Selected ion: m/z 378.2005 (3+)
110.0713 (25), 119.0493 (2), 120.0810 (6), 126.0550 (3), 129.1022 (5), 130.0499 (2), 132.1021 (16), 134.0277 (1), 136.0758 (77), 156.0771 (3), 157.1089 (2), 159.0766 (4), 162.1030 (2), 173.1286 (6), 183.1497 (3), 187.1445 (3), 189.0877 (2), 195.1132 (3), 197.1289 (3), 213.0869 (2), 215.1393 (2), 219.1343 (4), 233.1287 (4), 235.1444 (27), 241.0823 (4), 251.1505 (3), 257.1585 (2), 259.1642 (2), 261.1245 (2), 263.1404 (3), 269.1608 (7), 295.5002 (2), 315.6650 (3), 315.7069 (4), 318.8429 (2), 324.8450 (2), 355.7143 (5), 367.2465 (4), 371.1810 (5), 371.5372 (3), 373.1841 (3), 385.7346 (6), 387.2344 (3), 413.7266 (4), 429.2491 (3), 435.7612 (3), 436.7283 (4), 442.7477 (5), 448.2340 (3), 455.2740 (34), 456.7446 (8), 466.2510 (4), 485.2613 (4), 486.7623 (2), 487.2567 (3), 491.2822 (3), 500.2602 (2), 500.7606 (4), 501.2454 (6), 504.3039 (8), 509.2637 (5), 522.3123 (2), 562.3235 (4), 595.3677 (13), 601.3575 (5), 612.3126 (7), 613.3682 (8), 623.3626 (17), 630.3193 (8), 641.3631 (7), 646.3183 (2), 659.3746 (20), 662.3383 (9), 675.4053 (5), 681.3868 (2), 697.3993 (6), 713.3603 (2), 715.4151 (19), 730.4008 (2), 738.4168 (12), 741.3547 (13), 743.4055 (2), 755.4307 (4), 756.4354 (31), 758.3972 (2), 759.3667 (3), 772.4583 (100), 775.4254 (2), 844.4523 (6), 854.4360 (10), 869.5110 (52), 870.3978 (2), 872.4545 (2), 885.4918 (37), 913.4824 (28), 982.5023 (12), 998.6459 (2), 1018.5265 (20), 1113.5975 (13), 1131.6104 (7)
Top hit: ESREKLEEL, 0.90
Molecular formula: C47H81N13O19 | Calculated monoisotopic mass: 1131.5772 Da | Species: Homo sapiens | Observed mass: 1131.580 Da | Residues whose order the peaks leave open: E1-R3, E4-K5
Fragment matches: 132.1021 = y1; 373.1841 = b3; 630.3193 = b5; 315.6650 = b5^2; 743.4055 = b6; 872.4545 = b7; 436.7283 = b7^2; 501.2454 = b8^2; 485.2613 = y4-H2O; 612.3126 = b5-H2O; 854.4360 = b7-H2O; 189.0877 = a2; 715.4151 = a6; 844.4523 = a7

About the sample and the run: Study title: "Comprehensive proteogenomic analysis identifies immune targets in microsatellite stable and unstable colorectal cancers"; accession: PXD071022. The sample was taken from Homo sapiens. Sample conditions: material: primary tumor tissue (large intestine); clinical group: colorectal adenocarcinoma; extract: HLA class I peptides (W6/32 immunoprecipitation). Keep in mind that nobody digested this sample with a protease before measuring it. The instrument used was Orbitrap Ascend.